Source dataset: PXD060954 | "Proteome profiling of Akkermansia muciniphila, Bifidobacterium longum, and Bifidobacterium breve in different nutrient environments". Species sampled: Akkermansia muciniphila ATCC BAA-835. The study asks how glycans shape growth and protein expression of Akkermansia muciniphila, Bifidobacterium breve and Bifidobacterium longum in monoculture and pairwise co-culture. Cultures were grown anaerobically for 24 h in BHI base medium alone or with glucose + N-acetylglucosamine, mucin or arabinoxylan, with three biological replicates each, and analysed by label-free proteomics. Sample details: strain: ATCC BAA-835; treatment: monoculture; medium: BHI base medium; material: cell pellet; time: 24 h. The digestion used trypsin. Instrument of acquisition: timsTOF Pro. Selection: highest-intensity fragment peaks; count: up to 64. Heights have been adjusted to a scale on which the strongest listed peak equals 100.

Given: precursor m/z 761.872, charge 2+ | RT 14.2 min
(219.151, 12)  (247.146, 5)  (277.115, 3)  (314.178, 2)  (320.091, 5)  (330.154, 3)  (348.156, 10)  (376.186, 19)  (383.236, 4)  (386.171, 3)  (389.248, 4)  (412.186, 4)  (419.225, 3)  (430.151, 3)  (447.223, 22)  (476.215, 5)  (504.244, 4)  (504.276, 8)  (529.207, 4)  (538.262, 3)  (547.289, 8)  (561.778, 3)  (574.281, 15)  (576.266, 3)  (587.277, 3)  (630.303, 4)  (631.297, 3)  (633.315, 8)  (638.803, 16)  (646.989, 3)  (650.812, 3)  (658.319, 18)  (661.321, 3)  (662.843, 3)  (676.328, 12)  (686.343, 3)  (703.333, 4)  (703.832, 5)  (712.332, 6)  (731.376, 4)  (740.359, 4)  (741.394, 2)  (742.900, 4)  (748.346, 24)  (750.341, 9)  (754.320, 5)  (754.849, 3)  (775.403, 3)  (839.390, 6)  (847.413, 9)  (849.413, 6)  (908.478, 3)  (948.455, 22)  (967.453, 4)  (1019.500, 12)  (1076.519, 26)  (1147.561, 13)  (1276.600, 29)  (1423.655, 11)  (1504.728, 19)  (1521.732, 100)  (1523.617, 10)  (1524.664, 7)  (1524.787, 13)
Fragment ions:
- y12, 1276.600
- y10, 1076.519
- y6, 748.346
- b4, 447.223
- y8, 948.455
- b3, 376.186
- b7-H2O, 658.319
- y12++, 638.803
- y11++, 574.281
- y11, 1147.561
- a2, 219.151
- b7, 676.328
- y9, 1019.500
- y13, 1423.655
- int FEA, 348.156
- y7, 847.413
- y4, 504.276
- y5, 633.315
- y13++, 712.332
- b2, 247.146
- y13-H2O++ isotope, 703.832
- b5, 504.244
- y3, 389.248
- y13-H2O++, 703.333
- int FE, 277.115
- a4, 419.225
- b8, 775.403
Likeliest peptide: VFEAGATVDEN(+0.98)TLR
Confidence: 0.98
PTMs: deamidation on N11; Molecular formula: C65H103N17O25; Calculated monoisotopic mass: 1521.7311 Da; Intensity explained: 55%; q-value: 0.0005; Observed mass: 1521.729 Da; Order not shown by the fragments: T12-R14